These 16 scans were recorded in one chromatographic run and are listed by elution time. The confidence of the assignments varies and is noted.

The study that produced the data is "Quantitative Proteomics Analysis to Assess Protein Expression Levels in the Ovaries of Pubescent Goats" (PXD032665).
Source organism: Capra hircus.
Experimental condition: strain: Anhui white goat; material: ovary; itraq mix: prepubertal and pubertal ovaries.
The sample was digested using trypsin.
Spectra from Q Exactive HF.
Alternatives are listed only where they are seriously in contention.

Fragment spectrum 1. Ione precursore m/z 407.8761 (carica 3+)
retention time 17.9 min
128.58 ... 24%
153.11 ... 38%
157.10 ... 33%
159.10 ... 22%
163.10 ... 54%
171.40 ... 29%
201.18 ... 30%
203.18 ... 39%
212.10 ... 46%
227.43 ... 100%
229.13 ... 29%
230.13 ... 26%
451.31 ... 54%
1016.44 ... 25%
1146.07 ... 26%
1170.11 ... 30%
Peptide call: no confident match

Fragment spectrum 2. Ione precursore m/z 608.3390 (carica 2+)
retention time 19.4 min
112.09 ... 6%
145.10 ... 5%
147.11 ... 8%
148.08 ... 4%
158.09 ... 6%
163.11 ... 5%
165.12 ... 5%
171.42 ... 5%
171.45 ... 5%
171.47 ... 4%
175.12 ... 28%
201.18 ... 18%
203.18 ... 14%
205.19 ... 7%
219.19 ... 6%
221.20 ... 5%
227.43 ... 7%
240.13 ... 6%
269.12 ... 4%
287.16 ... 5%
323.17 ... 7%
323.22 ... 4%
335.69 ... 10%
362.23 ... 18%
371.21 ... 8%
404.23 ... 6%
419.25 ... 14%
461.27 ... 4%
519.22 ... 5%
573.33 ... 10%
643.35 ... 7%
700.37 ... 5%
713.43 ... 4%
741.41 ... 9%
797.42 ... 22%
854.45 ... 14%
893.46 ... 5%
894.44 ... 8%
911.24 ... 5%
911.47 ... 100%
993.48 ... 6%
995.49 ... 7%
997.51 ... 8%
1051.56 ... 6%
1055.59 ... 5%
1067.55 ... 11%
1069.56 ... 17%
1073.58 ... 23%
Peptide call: [+304.2054]-GGPGPAAASAR - 95%
Labelled peaks:
  175.12 y1+
  404.23 y4+
  643.35 y7+
  700.37 y8+
  797.42 y9+
  854.45 y10+
  362.23 b1+
  419.25 b2+
  573.33 b4+
  741.41 b6+
  158.09 y1-NH3+
  713.43 a6+
  240.13 internal PAA
  112.09 Imm-R-NH3

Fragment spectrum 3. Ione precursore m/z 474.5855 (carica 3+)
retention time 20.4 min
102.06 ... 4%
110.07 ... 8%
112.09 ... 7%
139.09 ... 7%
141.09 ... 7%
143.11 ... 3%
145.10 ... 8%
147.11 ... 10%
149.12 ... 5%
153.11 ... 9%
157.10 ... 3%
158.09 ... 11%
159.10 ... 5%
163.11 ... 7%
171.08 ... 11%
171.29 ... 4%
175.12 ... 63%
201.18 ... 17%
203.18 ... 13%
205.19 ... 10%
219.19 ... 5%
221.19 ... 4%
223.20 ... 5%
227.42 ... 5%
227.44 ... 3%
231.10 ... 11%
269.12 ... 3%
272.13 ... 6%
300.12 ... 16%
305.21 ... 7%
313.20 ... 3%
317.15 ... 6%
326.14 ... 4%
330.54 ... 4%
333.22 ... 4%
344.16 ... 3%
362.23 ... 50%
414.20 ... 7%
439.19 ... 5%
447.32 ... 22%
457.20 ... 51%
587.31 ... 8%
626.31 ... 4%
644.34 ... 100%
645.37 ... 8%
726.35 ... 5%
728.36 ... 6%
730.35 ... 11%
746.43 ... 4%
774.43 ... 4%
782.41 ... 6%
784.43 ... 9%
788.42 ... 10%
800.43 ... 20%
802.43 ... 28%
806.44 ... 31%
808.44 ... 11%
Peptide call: unassigned

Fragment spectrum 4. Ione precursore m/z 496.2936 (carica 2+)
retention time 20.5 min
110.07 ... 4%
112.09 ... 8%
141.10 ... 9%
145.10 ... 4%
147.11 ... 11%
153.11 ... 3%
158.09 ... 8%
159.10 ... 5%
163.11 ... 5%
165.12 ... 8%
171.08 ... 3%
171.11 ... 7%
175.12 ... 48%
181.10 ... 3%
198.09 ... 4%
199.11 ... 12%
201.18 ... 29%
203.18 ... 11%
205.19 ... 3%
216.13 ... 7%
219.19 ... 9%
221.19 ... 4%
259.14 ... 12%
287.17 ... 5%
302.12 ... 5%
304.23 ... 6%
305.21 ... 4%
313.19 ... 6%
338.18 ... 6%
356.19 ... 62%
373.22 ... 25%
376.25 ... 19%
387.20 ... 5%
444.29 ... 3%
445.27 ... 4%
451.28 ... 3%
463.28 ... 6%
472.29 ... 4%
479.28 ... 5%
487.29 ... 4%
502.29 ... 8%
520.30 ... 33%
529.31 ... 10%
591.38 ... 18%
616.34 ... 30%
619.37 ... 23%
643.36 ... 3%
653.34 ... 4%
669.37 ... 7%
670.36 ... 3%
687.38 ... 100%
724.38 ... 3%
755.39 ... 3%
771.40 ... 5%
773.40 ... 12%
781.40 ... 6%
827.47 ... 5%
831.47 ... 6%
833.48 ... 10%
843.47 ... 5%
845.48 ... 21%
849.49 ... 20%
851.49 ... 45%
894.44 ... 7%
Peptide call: no confident match

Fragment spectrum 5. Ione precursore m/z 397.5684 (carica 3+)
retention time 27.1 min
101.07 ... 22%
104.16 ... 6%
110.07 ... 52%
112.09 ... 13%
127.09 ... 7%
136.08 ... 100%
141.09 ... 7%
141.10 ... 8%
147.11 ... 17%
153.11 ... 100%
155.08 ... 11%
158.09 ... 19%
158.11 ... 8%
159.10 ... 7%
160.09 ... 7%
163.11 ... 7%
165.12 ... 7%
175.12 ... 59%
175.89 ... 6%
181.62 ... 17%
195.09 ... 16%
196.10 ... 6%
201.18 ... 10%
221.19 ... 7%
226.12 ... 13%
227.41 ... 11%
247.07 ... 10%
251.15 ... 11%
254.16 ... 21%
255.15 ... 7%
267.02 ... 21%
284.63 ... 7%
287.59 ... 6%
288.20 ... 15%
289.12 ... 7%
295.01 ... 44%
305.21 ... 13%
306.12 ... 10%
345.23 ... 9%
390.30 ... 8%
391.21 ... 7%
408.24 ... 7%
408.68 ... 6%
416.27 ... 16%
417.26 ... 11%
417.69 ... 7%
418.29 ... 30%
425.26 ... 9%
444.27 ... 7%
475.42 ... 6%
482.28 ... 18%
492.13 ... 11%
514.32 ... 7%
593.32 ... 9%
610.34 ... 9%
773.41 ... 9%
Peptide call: [+304.2054]-LYQGHLR - 95%
Labelled peaks:
  175.12 y1+
  288.20 y2+
  425.26 y3+
  482.28 y4+
  610.34 y5+
  773.41 y6+
  418.29 b1+
  158.09 y1-NH3+
  408.24 y3-NH3+
  593.32 y5-NH3+
  390.30 a1+
  101.07 Imm-Q
  110.07 Imm-H
  112.09 Imm-R-NH3
  136.08 Imm-Y
  305.21 intact tag

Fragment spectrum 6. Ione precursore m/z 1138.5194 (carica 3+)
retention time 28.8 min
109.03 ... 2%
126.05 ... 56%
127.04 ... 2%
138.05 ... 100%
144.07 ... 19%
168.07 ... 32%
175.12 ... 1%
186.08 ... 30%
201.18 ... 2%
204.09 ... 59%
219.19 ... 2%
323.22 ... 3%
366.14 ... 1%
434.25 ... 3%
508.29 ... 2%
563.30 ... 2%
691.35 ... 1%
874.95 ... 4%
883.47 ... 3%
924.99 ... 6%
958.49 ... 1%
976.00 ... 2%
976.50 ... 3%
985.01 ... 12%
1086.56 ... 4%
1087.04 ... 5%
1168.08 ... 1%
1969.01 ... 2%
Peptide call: unassigned

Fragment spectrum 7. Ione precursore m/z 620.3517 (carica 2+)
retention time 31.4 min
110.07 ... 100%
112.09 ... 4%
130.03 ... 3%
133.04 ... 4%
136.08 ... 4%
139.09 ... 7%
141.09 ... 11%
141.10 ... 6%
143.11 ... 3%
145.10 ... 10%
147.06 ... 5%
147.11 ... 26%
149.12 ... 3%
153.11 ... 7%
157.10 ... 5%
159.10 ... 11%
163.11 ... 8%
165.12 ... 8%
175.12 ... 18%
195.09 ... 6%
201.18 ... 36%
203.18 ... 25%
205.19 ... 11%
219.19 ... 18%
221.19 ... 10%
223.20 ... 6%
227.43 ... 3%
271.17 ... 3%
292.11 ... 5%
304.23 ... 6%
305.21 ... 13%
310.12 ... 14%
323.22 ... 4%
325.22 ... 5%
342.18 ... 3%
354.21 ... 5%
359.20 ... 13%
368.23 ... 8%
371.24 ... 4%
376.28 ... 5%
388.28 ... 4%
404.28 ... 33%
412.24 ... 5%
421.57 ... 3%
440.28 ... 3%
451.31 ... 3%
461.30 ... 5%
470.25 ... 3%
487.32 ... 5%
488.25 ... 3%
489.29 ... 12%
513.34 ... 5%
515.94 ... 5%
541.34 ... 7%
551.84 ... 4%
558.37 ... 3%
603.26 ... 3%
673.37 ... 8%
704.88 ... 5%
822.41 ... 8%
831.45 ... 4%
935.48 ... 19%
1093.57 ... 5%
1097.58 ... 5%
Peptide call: [+304.2054]-ISYSNPVR - 45%
Labelled peaks:
  175.12 y1+
  371.24 y3+
  822.41 y7+
  354.21 y3-NH3+
  487.32 b2-H2O+
  112.09 Imm-R-NH3
  136.08 Imm-Y

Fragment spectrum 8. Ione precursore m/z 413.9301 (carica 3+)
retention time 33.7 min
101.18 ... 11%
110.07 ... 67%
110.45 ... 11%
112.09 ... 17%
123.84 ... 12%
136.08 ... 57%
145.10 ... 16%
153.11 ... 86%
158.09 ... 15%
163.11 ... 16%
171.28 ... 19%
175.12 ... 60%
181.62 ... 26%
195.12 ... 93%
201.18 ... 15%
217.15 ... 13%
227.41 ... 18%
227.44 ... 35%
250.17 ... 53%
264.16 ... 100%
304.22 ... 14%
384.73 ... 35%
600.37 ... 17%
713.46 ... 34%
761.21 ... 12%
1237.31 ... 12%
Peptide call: none found

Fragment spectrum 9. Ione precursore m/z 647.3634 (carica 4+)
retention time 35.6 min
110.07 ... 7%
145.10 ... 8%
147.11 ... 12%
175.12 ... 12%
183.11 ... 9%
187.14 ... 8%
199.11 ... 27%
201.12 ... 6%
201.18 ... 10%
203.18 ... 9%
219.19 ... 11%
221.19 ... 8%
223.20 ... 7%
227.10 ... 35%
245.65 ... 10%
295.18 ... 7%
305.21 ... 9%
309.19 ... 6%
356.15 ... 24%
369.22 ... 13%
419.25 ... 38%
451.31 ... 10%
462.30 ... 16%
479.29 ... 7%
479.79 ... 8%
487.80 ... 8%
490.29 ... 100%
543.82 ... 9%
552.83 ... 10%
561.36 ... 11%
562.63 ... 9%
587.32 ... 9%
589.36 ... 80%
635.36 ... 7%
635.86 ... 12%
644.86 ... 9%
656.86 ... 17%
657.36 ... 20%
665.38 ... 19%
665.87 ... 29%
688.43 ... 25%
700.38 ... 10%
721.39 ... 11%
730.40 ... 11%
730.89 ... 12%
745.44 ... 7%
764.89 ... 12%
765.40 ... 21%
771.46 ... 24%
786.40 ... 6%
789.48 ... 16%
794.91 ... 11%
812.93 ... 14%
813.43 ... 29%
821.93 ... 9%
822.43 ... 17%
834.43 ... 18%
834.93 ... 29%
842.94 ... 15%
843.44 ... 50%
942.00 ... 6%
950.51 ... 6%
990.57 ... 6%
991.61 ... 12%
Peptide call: [+304.2054]-NAVVTLPEEPEEPVRPRPPR - 98%
Labelled peaks:
  175.12 y1+
  369.22 y3+
  487.80 y8++
  665.38 y11++
  842.94 y14++
  419.25 b1+
  490.29 b2+
  589.36 b3+
  688.43 b4+
  789.48 b5+
  479.29 y8-NH3++
  543.82 y9-NH3++
  656.86 y11-NH3++
  721.39 y12-NH3++
  834.43 y14-NH3++
  771.46 b5-H2O+
  462.30 a2+
  561.36 a3+
  183.11 internal VT-H2O
  199.11 internal PE-CO
  201.12 internal VT
  227.10 internal PE
  356.15 internal PEE
  479.79 y8-NH3++ isotope
  657.36 y11-NH3++ isotope
  665.87 y11++ isotope
  834.93 y14-NH3++ isotope

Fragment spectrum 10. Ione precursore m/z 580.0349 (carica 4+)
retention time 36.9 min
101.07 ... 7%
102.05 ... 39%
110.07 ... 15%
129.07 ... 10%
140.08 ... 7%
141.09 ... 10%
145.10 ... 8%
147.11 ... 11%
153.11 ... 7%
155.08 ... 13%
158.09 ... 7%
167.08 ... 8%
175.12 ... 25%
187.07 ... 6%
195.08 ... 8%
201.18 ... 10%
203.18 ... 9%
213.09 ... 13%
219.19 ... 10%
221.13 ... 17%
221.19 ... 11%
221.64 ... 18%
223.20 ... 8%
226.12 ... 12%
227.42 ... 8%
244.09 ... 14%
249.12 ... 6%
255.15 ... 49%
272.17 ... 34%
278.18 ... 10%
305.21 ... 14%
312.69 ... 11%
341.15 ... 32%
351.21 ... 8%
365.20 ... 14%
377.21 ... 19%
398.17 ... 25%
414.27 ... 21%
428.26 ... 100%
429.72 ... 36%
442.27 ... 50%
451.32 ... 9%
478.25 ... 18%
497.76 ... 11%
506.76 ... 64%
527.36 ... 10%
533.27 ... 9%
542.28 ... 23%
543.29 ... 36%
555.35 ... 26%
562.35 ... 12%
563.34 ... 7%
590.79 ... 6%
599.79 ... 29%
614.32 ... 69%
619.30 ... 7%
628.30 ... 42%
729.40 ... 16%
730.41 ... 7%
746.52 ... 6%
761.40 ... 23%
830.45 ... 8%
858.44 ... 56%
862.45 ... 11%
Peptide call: unknown

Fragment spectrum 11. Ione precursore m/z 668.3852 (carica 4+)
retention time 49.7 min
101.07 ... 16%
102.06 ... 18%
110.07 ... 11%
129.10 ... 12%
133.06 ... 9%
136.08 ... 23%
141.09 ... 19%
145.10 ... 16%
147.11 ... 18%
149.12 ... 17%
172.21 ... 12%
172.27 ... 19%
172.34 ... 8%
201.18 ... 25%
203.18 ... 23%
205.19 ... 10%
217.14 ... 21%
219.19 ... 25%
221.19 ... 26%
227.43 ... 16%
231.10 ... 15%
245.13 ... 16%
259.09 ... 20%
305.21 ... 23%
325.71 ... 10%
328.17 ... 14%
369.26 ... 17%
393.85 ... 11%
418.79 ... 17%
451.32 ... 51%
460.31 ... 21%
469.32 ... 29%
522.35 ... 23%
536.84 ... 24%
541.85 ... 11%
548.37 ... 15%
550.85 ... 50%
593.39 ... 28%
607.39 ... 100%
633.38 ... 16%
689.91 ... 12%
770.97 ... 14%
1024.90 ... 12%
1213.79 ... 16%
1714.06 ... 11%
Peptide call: [+304.2054]-K[+304.2054]VTYLPFTEAFDQAK[+304.2054] - 98%
Labelled peaks:
  451.32 y1+
  522.35 y2+
  325.71 y3++
  369.26 b1++
  418.79 b2++
  469.32 b3++
  550.85 b4++
  1213.79 b5+
  607.39 b5++
  633.38 y3-NH3+
  460.31 b3-H2O++
  541.85 b4-H2O++
  770.97 b8-H2O++
  231.10 internal TE
  245.13 internal PF
  101.07 Imm-Q
  102.06 Imm-E
  136.08 Imm-Y
  305.21 intact tag

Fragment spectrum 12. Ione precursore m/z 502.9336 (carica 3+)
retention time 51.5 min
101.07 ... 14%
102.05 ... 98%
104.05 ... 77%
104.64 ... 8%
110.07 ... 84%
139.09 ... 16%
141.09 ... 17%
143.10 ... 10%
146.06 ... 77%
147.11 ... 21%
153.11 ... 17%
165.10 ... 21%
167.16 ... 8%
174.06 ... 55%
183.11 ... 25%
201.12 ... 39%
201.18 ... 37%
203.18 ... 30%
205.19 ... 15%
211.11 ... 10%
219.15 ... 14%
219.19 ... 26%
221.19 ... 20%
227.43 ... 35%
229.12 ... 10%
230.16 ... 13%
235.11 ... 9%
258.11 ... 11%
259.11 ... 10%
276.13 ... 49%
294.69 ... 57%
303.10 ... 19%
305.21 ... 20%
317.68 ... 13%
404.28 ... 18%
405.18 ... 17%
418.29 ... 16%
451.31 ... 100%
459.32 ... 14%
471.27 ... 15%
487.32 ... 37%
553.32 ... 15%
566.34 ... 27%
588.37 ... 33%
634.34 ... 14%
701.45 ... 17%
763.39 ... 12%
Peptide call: [+42.0106]-MEVFQELHK[+304.2054] - 70%
Labelled peaks:
  451.31 y1+
  588.37 y2+
  294.69 y2++
  701.45 y3+
  553.32 y6++
  174.06 b1+
  303.10 b2+
  471.27 y5-NH3++
  146.06 a1+
  201.12 internal EV-CO
  211.11 internal EV-H2O
  229.12 internal EV
  276.13 internal FQ
  101.07 Imm-Q
  102.05 Imm-E
  104.05 Imm-M
  110.07 Imm-H
  305.21 intact tag

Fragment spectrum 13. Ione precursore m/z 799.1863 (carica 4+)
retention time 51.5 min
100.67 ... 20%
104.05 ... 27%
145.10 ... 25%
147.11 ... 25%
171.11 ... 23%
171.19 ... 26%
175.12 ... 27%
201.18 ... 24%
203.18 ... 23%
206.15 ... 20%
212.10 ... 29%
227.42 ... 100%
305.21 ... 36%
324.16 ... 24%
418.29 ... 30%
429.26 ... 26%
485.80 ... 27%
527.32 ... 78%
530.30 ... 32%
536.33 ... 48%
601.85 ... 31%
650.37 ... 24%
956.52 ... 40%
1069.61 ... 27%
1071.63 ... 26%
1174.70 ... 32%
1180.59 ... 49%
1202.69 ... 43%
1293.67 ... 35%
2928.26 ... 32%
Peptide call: [+304.2054]-RAEPVLTMPNTPPESSLLNAQILNQR - 90%
Labelled peaks:
  175.12 y1+
  530.30 y4+
  956.52 y8+
  1069.61 y9+
  429.26 b5++
  485.80 b6++
  1071.63 b7+
  536.33 b7++
  1202.69 b8+
  601.85 b8++
  650.37 b9++
  527.32 b7-H2O++
  212.10 internal PN
  104.05 Imm-M

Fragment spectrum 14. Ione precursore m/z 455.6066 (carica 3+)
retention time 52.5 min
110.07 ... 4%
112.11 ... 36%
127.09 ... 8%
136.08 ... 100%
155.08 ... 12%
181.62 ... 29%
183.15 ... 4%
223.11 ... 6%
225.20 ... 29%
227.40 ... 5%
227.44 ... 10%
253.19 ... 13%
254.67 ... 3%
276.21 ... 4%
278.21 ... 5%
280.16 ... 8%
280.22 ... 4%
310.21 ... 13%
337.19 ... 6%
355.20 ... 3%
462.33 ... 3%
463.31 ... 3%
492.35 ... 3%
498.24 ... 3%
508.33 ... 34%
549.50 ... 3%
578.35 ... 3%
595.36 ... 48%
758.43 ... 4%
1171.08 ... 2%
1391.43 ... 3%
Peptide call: unknown

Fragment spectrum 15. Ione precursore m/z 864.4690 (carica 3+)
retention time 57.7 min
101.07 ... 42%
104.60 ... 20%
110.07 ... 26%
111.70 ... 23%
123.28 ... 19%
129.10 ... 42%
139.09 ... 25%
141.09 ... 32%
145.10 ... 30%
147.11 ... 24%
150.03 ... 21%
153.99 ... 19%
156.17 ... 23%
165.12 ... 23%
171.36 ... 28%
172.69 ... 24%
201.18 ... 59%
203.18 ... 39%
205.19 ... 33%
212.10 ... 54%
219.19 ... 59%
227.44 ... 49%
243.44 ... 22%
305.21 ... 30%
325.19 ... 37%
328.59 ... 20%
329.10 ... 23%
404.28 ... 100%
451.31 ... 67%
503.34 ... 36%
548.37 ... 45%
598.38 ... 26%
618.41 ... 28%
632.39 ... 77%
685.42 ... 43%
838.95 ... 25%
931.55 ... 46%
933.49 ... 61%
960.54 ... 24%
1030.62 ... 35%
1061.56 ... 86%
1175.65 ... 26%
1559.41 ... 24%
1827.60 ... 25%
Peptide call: [+304.2054]-VVEWDQISGLEAFQSFK[+304.2054] - 98%
Labelled peaks:
  451.31 y1+
  598.38 y2+
  685.42 y3+
  960.54 y5+
  404.28 b1+
  503.34 b2+
  632.39 b3+
  933.49 b5+
  1061.56 b6+
  101.07 Imm-Q
  305.21 intact tag

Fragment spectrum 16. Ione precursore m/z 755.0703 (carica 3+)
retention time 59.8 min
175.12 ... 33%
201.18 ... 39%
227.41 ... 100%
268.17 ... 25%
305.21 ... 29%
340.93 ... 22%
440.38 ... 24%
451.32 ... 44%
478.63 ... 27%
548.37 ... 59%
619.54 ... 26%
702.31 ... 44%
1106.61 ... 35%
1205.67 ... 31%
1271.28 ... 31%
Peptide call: none found